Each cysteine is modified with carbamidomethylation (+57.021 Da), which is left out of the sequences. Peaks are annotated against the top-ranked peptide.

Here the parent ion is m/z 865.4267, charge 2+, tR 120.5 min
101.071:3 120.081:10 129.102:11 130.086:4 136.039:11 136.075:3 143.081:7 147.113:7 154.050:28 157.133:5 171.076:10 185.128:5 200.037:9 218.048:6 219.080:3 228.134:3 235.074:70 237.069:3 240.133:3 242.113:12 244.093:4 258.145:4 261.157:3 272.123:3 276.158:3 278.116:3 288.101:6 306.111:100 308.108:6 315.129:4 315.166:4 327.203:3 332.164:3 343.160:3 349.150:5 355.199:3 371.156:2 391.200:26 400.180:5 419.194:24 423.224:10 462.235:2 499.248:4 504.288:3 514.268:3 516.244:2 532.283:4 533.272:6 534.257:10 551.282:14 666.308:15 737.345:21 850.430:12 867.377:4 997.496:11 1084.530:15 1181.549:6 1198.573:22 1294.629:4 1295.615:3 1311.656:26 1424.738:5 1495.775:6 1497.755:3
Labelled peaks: {"147.113": "y(1) +K", "276.158": "y(2) +E", "423.224": "y(3) +F", "551.282": "y(4) +Q", "666.308": "y(5) +D", "737.345": "y(6) +A", "850.430": "y(7) +I", "997.496": "y(8) +F", "499.248": "y(8)++", "1084.530": "y(9) +S", "1198.573": "y(10) +N", "1311.656": "y(11) +L", "1424.738": "y(12) +I", "1495.775": "y(13) +A", "235.074": "b(2) +SM[Oxidation]", "306.111": "b(3) +A", "419.194": "b(4) +I", "532.283": "b(5) +L", "129.102": "y(1)-H2O", "130.086": "y(1)-NH3", "258.145": "y(2)-H2O", "533.272": "y(4)-H2O", "534.257": "y(4)-NH3", "1181.549": "y(10)-NH3", "1294.629": "y(11)-NH3", "171.076": "b(2)-CH4SO", "242.113": "b(3)-CH4SO", "288.101": "b(3)-H2O", "355.199": "b(4)-CH4SO", "514.268": "b(5)-H2O", "278.116": "a(3)", "391.200": "a(4)", "504.288": "a(5)", "157.133": "internal AI-CO", "185.128": "internal AI", "219.080": "internal M[Oxidation]A", "228.134": "internal LN", "244.093": "internal DQ", "261.157": "internal FI", "315.129": "internal ADQ", "315.166": "internal LNS", "332.164": "internal M[Oxidation]AI", "349.150": "internal NSF", "462.235": "internal LNSF", "101.071": "Q immonium", "120.081": "F immonium"}
Matches:
- SM[Oxidation]AILNSFIADQFEK, near certain
Calculated mass: 1728.8393 Da
Cleavages seen: 13 of 14
Measured neutral mass: 1728.839 Da
Residues the ladder does not order: S1-M2

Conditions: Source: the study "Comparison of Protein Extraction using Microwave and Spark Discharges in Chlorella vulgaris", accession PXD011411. The sample material stems from Chlorella vulgaris. The enzyme used for digestion was trypsin. Run on Q Exactive, fragmented with HCD.